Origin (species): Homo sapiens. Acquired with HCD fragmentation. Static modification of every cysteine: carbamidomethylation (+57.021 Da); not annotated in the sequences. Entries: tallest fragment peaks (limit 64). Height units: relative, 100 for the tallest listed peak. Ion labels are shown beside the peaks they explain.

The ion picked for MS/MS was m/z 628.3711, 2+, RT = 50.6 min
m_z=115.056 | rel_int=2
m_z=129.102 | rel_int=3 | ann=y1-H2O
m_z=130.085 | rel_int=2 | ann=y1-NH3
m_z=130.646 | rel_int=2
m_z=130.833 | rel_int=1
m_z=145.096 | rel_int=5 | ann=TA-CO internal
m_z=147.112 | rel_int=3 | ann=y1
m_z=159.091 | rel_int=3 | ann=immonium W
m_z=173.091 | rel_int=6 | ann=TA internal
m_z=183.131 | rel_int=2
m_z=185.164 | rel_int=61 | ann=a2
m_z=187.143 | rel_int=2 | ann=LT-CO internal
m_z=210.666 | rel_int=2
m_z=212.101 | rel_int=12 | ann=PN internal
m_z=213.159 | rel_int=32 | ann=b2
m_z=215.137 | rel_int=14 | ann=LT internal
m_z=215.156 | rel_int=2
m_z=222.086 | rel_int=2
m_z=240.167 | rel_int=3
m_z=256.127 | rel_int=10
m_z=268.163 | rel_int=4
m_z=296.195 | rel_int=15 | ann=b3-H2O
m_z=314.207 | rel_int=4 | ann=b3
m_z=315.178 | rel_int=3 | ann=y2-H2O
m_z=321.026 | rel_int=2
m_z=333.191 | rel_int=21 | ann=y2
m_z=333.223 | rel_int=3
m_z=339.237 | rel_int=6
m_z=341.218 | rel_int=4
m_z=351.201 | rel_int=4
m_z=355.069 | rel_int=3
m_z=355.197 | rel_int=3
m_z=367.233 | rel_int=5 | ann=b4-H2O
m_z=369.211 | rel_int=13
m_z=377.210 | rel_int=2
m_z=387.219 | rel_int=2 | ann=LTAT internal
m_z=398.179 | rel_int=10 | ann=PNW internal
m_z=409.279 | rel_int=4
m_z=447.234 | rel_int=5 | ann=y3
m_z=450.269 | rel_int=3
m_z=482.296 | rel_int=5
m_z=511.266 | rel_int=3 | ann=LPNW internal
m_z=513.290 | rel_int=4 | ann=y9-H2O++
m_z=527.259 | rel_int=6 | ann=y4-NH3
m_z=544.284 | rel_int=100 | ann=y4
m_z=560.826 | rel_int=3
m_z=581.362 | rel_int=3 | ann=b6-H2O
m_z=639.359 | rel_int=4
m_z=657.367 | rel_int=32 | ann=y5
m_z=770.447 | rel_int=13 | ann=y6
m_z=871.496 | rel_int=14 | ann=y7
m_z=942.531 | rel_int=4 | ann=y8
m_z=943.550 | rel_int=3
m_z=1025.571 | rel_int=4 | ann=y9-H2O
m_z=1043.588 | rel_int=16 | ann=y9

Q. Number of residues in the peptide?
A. 11 residues.

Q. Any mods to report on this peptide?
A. No, none to report.

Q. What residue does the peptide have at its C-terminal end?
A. The residue is lysine (K).

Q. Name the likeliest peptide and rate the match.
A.
- VLTATLLPNWK | 99%

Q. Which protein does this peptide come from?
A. Claudin-20 (CLDN20, P56880), residues 21 to 31.